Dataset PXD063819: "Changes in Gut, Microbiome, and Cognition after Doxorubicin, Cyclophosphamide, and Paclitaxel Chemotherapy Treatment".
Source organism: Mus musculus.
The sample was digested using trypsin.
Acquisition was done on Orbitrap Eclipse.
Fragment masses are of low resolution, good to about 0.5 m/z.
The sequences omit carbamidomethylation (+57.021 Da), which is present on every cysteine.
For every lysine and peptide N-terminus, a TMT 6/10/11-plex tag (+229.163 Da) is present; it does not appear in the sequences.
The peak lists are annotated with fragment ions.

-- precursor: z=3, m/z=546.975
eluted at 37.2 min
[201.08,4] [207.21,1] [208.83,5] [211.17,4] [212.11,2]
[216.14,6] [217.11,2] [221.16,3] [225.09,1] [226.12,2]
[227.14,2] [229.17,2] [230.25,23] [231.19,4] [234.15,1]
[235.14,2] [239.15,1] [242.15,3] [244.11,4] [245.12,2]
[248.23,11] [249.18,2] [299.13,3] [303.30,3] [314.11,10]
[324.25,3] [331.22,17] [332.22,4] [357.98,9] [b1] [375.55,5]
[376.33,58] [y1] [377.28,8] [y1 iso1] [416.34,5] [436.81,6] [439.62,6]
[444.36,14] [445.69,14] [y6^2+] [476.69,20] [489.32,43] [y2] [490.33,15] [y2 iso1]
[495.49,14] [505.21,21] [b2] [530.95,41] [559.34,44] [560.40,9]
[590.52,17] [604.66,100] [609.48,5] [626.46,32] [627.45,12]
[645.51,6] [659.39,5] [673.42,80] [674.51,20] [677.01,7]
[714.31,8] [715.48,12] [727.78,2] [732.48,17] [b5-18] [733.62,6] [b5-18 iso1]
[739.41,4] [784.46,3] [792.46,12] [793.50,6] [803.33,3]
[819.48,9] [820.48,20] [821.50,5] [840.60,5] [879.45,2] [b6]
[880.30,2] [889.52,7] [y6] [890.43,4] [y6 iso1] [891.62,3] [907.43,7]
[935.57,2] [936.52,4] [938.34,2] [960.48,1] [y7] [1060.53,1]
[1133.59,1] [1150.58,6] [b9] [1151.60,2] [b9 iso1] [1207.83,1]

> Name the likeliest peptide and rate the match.
QFSSAEEAALK
Est. probability: 99%

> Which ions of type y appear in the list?
y1, y2, y6 and y7.